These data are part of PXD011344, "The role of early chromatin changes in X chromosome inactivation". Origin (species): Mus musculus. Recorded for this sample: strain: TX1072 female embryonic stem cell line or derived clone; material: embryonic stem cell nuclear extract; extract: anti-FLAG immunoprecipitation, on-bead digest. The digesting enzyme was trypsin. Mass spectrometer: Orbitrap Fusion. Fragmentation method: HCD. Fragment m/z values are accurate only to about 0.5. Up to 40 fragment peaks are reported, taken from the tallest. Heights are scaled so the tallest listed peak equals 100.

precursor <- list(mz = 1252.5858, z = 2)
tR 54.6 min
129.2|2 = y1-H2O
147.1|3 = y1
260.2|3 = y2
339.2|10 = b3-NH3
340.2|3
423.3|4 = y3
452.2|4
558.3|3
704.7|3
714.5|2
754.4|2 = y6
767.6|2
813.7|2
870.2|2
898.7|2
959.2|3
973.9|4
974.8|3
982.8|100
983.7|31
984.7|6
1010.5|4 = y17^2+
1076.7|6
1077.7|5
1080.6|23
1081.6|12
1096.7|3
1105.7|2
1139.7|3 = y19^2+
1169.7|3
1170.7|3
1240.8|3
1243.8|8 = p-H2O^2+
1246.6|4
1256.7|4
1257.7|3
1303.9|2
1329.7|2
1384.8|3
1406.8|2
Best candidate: LLEEYSGDDTRNVEETTEYLK
ID confidence: 0.90
PTMs: none | Formula: C107H166N26O43 | Cleavages seen: 6 of 20 | Order not shown by the fragments: Y5-E15, T16-E18